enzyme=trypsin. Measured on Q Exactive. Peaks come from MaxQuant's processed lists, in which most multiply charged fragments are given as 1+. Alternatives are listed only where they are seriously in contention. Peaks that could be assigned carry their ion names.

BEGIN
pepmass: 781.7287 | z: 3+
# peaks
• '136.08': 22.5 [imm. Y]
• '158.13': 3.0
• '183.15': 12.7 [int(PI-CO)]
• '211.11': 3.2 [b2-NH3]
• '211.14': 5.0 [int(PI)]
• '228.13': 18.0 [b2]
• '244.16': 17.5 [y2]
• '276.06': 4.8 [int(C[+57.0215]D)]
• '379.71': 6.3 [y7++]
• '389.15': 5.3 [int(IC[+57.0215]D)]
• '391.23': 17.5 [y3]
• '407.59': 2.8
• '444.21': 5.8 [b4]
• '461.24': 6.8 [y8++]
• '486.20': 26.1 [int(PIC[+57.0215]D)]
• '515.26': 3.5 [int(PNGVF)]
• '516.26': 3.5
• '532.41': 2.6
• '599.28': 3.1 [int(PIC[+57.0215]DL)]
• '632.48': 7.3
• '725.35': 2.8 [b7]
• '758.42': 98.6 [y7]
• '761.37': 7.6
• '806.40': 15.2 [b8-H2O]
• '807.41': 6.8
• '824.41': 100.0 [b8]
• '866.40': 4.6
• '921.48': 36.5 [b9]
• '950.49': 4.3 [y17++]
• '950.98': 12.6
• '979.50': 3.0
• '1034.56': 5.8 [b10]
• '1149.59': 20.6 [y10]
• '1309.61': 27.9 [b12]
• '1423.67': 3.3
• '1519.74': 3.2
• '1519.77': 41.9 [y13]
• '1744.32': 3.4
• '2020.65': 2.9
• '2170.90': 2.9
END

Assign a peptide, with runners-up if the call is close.
VQTDPPSVPIC[+57.0215]DLYPNGVFPK
ID confidence: 99%

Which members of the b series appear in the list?
b2, b4, b7, b8, b9, b10 and b12.

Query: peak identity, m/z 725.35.
At m/z 725.35: b7, corresponding to the first 7 residues (VQTDPPS), charge 1+.

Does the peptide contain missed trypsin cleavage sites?
None present.

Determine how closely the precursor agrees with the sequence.
theoretical_mz=781.7278; error=+1.1 ppm.